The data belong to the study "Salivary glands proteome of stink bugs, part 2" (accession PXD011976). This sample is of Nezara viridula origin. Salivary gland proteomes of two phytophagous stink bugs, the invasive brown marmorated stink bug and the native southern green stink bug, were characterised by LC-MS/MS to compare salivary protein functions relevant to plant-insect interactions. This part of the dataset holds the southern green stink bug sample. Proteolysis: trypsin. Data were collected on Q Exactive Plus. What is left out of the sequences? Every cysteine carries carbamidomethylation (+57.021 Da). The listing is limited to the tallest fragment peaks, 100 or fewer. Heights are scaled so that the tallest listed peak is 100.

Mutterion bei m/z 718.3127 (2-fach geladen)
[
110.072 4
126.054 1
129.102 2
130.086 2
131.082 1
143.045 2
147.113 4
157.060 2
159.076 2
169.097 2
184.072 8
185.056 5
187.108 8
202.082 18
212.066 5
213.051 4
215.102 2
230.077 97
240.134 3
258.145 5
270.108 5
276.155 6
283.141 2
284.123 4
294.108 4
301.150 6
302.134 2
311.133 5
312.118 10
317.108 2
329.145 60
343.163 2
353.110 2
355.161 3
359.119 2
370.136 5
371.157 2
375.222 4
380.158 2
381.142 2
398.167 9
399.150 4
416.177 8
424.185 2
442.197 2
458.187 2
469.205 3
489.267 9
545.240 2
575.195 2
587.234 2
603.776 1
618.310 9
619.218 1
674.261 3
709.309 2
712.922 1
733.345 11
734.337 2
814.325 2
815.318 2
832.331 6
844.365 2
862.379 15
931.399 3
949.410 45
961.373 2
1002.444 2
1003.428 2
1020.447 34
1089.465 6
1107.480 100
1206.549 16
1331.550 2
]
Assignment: NDVSASEDENVEK
Est. probability: 99%
PTMs: none | Matched intensity: 85% | Bond coverage: 10 of 12 | Residues the ladder does not order: N1-D2, E7-D8
Ion assignments: y1-H2O 129.102 | y1-NH3 130.086 | int SA-CO 131.082 | y1 147.113 | int SA 159.076 | int VS-H2O 169.097 | int VS 187.108 | a2 202.082 | b2-H2O 212.066 | b2-NH3 213.051 | int DV 215.102 | b2 230.077 | y2-H2O 258.145 | y2 276.155 | int DVS-H2O 284.123 | a3 301.150 | int DVS 302.134 | b3-H2O 311.133 | b3-NH3 312.118 | b3 329.145 | int ENV 343.163 | int DEN 359.119 | y3 375.222 | b4-H2O 398.167 | b4-NH3 399.150 | b4 416.177 | int DENV 458.187 | b5-H2O 469.205 | y4 489.267 | y10-H2O 2+ 545.240 | y11 2+ 603.776 | y5 618.310 | prec-H2O 2+ 709.309 | y7-H2O 844.365 | y7 862.379 | y8-H2O 931.399 | y8 949.410 | y9-H2O 1002.444 | y9-NH3 1003.428 | y9 1020.447 | y10-H2O 1089.465 | y10 1107.480 | y11 1206.549